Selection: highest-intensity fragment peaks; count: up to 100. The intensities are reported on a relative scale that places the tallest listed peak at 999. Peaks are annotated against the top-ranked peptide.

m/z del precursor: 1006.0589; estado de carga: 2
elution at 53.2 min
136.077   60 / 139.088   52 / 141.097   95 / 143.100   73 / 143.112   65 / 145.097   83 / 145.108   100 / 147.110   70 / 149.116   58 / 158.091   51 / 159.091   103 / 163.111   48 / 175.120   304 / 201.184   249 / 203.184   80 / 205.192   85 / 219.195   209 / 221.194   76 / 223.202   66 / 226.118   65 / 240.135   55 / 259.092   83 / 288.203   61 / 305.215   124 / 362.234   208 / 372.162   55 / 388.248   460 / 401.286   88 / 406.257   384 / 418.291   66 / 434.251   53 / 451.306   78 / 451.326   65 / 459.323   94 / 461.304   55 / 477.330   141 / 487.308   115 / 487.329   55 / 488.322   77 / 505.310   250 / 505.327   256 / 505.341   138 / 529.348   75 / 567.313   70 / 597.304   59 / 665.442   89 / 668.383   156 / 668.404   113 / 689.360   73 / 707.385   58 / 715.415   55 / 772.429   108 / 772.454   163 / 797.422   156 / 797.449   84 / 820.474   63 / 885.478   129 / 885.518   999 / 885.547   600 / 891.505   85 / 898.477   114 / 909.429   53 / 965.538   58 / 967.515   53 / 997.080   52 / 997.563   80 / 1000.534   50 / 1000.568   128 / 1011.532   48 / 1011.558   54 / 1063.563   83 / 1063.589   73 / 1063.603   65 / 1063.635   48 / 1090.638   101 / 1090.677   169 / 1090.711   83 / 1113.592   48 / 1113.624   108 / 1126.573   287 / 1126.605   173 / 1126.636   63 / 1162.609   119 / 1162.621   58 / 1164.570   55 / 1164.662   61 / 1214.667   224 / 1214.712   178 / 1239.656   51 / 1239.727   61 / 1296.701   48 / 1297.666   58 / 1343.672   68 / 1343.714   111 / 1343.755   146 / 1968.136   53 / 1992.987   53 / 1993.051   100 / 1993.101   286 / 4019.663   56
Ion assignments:
mz,ion
136.077,Y immonium
158.091,y1-NH3
159.091,W immonium
175.120,y1
288.203,y2
372.162,internal GWQ
401.286,y3
406.257,b1
477.330,a2
487.308,b2-H2O
505.327,b2
529.348,y4
668.383,b3
715.415,y5
772.454,y6
797.422,b4
885.518,y7
898.477,b5
997.563,precursor-NH3^2
1000.568,y8
1011.558,b6
1113.624,y9
1126.605,b7
1214.712,y10
1239.656,b8
1296.701,b9
1343.714,y11
Suggested sequence: (itraq8)-TVYETLDIGWQLLR, secure, 99%
Modifications: an iTRAQ 8-plex tag on the N-terminus; Error: -3.0 ppm; Cleavages seen: 13 of 13; Protein's organism: Felis catus; Neutral mass: 2010.103 Da

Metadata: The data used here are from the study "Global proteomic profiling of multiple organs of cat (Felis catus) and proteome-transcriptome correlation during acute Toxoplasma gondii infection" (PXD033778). Sample: Felis catus. Sample details: time: 7 days post-infection. Protease for the digest: trypsin. Acquired on TripleTOF 5600.